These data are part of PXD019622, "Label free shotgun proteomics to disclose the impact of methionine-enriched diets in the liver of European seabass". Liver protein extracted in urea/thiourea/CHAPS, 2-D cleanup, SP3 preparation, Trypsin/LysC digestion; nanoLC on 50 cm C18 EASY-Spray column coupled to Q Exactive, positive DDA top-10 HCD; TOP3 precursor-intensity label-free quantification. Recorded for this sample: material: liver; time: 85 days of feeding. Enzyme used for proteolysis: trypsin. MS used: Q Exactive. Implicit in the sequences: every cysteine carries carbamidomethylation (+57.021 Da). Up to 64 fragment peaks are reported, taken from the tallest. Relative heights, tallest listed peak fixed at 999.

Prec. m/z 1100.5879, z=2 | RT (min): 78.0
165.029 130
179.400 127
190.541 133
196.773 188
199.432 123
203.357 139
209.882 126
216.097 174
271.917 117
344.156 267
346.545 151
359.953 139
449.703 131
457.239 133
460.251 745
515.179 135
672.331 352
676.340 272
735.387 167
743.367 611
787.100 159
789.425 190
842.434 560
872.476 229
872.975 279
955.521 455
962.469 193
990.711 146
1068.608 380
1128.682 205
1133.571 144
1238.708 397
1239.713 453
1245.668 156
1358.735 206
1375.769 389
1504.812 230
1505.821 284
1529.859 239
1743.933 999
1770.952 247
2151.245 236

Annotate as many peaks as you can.
b3 (216.10), b4 (344.16), b5 (457.24), y4 (460.25), y6 (672.33), y7 (743.37), y8 (842.43), y17(2+) (872.48), y17(2+) 13C (872.98), y9 (955.52), b10 (962.47), y10 (1068.61), y12 (1238.71), y12 13C (1239.71), b13 (1245.67), b14 (1358.74), y13 (1375.77), y14 (1504.81), y14 13C (1505.82), y17 (1743.93)

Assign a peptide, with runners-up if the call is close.
AGSQLPAAEHGIIIVAPDTSPR (almost certain, 99%)

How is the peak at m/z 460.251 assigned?
mz=460.251; ion=y4; description=the last 4 residues (TSPR), charge 1+

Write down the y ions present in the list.
y4, y6, y7, y8, y9, y10, y12, y13, y14 and y17.